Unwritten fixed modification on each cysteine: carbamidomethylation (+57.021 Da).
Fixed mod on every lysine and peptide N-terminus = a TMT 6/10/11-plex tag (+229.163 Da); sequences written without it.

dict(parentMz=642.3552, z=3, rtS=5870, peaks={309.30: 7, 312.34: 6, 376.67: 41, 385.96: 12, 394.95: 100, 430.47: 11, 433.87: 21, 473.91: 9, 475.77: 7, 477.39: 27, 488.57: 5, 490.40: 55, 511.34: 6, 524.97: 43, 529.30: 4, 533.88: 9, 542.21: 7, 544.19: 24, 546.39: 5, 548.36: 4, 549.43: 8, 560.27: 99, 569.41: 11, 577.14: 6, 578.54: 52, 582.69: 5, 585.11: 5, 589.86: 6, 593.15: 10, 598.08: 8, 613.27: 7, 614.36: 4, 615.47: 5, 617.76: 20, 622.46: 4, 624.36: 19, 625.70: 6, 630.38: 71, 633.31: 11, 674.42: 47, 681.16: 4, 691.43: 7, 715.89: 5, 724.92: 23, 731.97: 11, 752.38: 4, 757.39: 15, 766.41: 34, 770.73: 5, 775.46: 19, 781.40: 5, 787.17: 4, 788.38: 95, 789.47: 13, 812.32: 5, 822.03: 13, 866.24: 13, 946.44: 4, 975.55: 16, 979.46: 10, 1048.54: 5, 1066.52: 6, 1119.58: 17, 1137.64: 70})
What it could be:
1) PFS[Phospho]PQLSAPITTK (0.99)
Mods: phosphorylation on S3
Formula: C80[13C]8H144N17[15N]2O26P
Calculated monoisotopic mass: 1924.0477 Da
Explained intensity: 68%
Backbone bonds with an ion: 8 of 12
Protein's organism: Homo sapiens
Observed mass: 1924.044 Da
Annotated peaks: 477.39 y2; 578.54 y3; 691.43 y4; 788.38 y5; 394.95 y5++; 430.47 y6++; 473.91 y7++; 866.24 b5; 433.87 b5++; 979.46 b6; 490.40 b6++; 1066.52 b7; 533.88 b7++; 1137.64 b8; 617.76 b9++; 674.42 b10++; 724.92 b11++; 775.46 b12++; 1048.54 b7-H2O; 524.97 b7-H2O++; 1119.58 b8-H2O; 560.27 b8-H2O++; 625.70 b10-H3PO4++; 766.41 b12-H2O++; 613.27 a3; 789.47 y5 M+1

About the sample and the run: The sample originates from Homo sapiens. Sample details: strain: HEK293T; material: cells; extract: phosphopeptide enrichment (Fe-NTA); fraction: 1. The proteins underwent trypsin digestion. Run on Orbitrap Fusion Lumos, fragmented with CID. Fragment m/z values are accurate only to about 0.5.